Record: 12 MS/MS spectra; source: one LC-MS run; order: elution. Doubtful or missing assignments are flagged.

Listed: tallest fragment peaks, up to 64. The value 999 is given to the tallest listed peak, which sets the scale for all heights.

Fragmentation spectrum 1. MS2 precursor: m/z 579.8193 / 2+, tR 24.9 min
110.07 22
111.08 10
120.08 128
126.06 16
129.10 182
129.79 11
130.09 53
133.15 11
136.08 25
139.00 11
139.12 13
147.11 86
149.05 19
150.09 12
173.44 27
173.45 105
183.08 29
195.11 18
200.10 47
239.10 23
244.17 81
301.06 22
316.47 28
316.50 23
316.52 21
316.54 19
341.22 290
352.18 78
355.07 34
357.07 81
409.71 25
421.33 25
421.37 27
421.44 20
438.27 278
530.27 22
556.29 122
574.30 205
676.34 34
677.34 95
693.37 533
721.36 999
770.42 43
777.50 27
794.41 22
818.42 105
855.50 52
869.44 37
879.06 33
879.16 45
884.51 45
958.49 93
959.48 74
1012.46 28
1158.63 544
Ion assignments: no ion series assigned
Match: not identified
Measured neutral mass: 1157.624 Da

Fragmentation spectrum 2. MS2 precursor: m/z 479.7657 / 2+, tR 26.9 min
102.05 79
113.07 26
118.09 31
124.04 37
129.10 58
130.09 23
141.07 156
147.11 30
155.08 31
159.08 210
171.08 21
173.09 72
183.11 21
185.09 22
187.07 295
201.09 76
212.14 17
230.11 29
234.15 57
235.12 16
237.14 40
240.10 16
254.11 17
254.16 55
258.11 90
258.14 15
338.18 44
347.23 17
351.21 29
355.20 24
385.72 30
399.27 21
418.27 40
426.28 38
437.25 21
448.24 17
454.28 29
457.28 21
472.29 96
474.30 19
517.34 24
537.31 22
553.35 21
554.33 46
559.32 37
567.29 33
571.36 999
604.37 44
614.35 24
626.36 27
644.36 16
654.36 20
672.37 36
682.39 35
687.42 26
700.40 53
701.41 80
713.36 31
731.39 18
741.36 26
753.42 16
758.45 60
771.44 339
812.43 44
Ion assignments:
147.11	y1+
701.41	y6+
351.21	y6++
758.45	y7+
201.09	b2+
258.11	b3+
713.36	b7+
812.43	b8+
129.10	y1-H2O+
130.09	y1-NH3+
240.10	b3-H2O+
173.09	a2+
230.11	a3+
102.05	imm E
Match: AEGEVVQVK, very weak
Measured neutral mass: 957.517 Da

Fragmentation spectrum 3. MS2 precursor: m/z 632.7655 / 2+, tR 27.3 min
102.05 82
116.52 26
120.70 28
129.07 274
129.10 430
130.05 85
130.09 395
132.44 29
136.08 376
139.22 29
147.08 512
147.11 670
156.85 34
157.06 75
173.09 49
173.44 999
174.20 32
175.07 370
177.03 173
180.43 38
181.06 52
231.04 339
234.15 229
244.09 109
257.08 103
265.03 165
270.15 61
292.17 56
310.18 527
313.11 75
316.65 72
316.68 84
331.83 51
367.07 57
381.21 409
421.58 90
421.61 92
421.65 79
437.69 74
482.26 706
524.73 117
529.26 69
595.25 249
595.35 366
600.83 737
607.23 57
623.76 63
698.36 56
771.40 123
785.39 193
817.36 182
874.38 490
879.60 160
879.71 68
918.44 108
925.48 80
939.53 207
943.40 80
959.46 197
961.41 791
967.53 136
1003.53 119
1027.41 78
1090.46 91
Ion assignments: no ion series assigned
Match: no confident match
Measured neutral mass: 1263.516 Da

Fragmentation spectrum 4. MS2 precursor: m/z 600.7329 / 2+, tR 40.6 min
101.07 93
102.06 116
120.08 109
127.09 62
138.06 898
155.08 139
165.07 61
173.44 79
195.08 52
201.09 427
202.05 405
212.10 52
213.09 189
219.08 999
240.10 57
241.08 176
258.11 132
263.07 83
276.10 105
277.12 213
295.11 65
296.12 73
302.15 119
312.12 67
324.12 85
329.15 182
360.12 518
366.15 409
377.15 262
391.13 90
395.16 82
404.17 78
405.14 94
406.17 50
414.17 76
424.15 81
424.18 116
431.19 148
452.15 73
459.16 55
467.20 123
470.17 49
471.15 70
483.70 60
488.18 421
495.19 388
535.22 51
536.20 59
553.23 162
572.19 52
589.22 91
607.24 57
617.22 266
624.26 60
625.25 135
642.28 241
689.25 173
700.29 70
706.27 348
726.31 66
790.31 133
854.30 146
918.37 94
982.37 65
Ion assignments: no ion series assigned
Match: not identified
Measured neutral mass: 1199.451 Da

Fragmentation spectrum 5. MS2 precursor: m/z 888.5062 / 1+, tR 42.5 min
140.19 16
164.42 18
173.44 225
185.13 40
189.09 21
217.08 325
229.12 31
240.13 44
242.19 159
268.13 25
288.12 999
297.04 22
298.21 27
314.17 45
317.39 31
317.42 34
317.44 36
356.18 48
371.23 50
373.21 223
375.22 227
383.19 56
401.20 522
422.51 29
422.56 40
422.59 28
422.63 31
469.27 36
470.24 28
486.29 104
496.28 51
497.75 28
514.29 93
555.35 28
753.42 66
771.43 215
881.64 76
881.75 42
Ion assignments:
375.22	y3+
217.08	b2+
288.12	b3+
401.20	b4+
514.29	b5+
771.43	b7+
229.12	y2-H2O+
383.19	b4-H2O+
496.28	b5-H2O+
753.42	b7-H2O+
189.09	a2+
373.21	a4+
486.29	a5+
185.13	AL internal
242.19	LK internal
298.21	ALL internal
314.17	EAL internal
371.23	LKE internal
Match: SEALLKEV, strong
Mods: none
Precursor error: +2.8 ppm
Bonds covered: 5 of 7
Measured neutral mass: 887.499 Da
Residues the ladder does not order: S1-E2, K6-E7

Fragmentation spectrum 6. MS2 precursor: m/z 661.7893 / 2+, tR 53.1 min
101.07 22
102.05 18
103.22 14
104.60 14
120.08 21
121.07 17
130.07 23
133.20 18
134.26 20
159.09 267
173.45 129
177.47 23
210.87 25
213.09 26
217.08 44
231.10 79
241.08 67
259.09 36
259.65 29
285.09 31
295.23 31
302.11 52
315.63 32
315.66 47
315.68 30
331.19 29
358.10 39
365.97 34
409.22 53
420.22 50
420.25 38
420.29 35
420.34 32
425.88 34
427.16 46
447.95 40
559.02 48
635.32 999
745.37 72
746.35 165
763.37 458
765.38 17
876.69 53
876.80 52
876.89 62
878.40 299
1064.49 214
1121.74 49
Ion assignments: no ion series assigned
Match: unidentified
Measured neutral mass: 1321.564 Da

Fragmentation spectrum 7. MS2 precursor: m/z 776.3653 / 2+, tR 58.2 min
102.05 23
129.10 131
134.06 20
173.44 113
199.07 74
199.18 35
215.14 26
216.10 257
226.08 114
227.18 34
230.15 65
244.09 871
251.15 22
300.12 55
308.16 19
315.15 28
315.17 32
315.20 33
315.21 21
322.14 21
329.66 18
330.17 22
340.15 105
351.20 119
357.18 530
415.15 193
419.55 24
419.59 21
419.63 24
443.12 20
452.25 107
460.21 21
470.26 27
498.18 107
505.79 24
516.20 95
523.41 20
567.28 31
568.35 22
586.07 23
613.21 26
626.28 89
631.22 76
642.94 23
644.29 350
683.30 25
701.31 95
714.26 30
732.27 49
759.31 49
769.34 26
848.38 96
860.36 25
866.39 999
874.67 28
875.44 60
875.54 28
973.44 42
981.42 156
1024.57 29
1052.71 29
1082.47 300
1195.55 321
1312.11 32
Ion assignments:
351.20	y3+
452.25	y4+
567.28	y5+
769.34	y7+
866.39	y8+
981.42	y9+
1082.47	y10+
1195.55	y11+
244.09	b2+
357.18	b3+
470.26	b4+
848.38	y8-H2O+
226.08	b2-H2O+
340.15	b3-NH3+
216.10	a2+
199.18	IL-CO internal
215.14	LT internal
227.18	IL internal
230.15	TK internal
300.12	DPS internal
330.17	LTD internal
415.15	DPSD internal
516.20	PSDDT internal
644.29	PSDDTK internal
102.05	imm E
Match: NEILTDPSDDTKGF, very strong
Mods: none
Precursor error: +3.9 ppm
Bonds covered: 9 of 13
Measured neutral mass: 1550.716 Da
Residues the ladder does not order: N1-E2, S8-D9, K12-F14

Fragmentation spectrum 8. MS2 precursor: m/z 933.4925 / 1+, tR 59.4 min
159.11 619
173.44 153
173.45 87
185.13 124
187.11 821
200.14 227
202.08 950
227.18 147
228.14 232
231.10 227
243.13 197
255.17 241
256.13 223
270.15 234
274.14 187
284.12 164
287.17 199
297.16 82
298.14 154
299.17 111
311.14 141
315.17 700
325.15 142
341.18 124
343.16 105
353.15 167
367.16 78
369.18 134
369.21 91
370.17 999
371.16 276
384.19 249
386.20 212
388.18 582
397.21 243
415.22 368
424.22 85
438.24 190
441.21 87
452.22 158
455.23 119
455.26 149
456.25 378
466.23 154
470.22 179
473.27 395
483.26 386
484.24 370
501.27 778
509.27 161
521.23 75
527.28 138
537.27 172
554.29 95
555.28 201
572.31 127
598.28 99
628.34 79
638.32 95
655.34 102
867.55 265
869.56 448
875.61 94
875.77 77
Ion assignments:
187.11	b2+
274.14	b3+
388.18	b4+
501.27	b5+
572.31	b6+
243.13	y2-H2O+
415.22	y4-H2O+
370.17	b4-H2O+
371.16	b4-NH3+
483.26	b5-H2O+
484.24	b5-NH3+
554.29	b6-H2O+
555.28	b6-NH3+
655.34	b7-H2O+
159.11	a2+
473.27	a5+
297.16	SNI-H2O internal
299.17	NIA internal
315.17	SNI internal
386.20	SNIA internal
Match: SVSNIATEI, strong
Mods: none
Precursor error: +4.0 ppm
Bonds covered: 5 of 8
Measured neutral mass: 932.485 Da
Residues the ladder does not order: S1-V2, T7-I9

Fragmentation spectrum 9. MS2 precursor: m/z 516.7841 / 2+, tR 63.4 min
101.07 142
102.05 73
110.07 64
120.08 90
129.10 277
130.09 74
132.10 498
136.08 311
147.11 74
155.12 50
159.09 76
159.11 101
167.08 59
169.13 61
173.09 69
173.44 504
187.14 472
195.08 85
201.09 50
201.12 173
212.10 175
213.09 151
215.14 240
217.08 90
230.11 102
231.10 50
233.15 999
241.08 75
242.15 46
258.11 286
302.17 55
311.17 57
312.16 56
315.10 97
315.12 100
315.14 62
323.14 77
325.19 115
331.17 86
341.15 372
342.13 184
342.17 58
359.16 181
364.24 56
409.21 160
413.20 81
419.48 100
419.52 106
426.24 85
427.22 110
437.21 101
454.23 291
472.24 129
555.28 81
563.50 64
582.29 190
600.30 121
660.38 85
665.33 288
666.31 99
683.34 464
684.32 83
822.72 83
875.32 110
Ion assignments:
132.10	y1+
233.15	y2+
258.11	b2+
359.16	b3+
472.24	b4+
600.30	b5+
215.14	y2-H2O+
241.08	b2-NH3+
341.15	b3-H2O+
342.13	b3-NH3+
454.23	b4-H2O+
582.29	b5-H2O+
683.34	b6-H2O+
684.32	b6-NH3+
101.07	a1+
230.11	a2+
331.17	a3+
201.12	TV internal
213.09	ET-H2O internal
231.10	ET internal
242.15	LQ internal
302.17	TVT internal
102.05	imm E
Match: QETLQTVTI, strong
Mods: none
Precursor error: +3.6 ppm
Bonds covered: 6 of 8
Measured neutral mass: 1031.554 Da
Residues the ladder does not order: Q1-E2, T6-V7

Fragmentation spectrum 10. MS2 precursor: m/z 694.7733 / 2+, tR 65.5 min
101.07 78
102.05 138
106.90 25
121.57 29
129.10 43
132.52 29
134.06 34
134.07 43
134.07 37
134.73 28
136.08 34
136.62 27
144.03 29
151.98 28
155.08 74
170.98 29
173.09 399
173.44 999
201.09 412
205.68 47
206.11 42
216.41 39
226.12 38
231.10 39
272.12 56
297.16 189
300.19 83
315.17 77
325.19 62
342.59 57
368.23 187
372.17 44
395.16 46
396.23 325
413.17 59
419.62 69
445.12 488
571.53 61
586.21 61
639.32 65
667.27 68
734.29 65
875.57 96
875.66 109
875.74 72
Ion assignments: no ion series assigned
Match: unassigned
Measured neutral mass: 1387.532 Da

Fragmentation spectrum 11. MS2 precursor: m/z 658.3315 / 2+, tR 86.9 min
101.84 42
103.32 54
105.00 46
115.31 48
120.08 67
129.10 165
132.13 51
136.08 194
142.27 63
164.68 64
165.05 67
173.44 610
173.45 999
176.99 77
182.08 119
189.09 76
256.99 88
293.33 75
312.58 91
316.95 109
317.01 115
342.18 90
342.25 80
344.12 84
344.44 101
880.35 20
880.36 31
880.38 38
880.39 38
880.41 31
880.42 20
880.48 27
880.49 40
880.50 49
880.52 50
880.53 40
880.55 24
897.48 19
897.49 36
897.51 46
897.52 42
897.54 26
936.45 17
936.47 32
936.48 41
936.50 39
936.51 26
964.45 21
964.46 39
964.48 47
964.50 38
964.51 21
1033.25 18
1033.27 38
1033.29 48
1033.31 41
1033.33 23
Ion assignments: no ion series assigned
Match: unidentified
Measured neutral mass: 1314.648 Da

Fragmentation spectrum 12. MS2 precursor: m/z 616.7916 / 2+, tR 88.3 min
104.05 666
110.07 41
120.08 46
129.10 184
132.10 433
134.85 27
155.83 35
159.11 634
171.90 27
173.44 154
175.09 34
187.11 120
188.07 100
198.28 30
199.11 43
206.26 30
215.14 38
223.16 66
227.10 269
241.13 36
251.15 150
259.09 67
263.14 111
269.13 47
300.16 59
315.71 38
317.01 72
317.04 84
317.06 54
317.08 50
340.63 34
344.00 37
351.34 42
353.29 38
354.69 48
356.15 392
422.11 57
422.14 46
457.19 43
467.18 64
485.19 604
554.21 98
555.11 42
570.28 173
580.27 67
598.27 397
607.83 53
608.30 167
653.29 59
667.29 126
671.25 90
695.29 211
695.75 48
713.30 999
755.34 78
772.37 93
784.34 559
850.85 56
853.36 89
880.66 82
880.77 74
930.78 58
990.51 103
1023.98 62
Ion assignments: no ion series assigned
Match: none found
Measured neutral mass: 1231.569 Da

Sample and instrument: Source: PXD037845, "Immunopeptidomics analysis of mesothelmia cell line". Taxonomy: Homo sapiens. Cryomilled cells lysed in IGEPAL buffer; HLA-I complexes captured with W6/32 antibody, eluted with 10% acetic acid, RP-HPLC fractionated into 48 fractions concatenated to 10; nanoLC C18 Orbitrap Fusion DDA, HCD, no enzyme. No protease digestion was performed before the peptides were measured. For these measurements the instrument was Orbitrap Fusion.